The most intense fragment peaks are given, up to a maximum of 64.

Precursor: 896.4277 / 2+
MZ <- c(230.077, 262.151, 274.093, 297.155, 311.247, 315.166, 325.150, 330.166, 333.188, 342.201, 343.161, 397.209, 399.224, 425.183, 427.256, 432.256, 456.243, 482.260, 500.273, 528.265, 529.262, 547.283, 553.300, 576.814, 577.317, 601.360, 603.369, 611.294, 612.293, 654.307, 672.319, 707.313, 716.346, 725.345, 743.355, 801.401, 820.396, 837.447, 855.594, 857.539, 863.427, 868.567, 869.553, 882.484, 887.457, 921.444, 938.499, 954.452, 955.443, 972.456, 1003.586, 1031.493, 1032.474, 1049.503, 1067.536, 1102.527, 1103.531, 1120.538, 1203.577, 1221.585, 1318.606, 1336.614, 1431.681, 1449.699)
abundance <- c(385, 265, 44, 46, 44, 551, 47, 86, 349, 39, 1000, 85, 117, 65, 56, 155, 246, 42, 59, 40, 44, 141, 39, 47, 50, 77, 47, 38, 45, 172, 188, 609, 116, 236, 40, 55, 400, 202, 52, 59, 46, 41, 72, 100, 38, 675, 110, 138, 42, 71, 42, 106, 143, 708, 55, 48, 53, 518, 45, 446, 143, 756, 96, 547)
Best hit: (carb)-EGILDTAQTIC(cam)DVASR (firm, 99%)
Mods: carbamylation on the N-terminus and carbamidomethylation on C11
Molecular formula: C72H122N22O29S
Monoisotopic mass: 1790.8469 Da
Intensity explained: 86%
Cleavages seen: 13 of 15
From protein: Autophagy-related protein 2 homolog A (ATG2A, Q2TAZ0)
Organism: Homo sapiens
Measured neutral mass: 1790.841 Da
Residues whose order the peaks leave open: E1-G2, S15-R16
Labelled peaks: 230.077 b2; 262.151 y2; 315.166 a3; 325.150 b3-H2O; 330.166 int(LDT); 333.188 y3; 342.201 int(ILD); 343.161 b3; 399.224 int(GILD); 432.256 y4; 456.243 b4; 547.283 y5; 611.294 y11(2+); 654.307 b6-H2O; 672.319 b6; 707.313 y6; 716.346 y13-H2O(2+); 725.345 y13(2+); 743.355 b7; 801.401 y15-H2O(2+); 820.396 y7; 921.444 y8; 954.452 b9-H2O; 955.443 b9-NH3; 972.456 b9; 1031.493 y9-H2O; 1032.474 y9-NH3; 1049.503 y9; 1067.536 b10-H2O; 1102.527 y10-H2O; 1103.531 y10-H2O M+1; 1120.538 y10; 1203.577 y11-H2O; 1221.585 y11; 1318.606 y12-H2O; 1336.614 y12; 1431.681 y13-H2O; 1449.699 y13

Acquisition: Organism: Homo sapiens. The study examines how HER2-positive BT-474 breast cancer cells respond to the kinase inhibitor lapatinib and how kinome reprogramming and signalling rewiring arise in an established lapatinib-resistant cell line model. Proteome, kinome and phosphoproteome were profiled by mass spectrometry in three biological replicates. The sample: strain: BT-474; material: cultured breast cancer cells; extract: full proteome, hydrophilic strong anion exchange fractionation; fraction: 11. The digesting enzyme was trypsin. Fragmentation was carried out by HCD.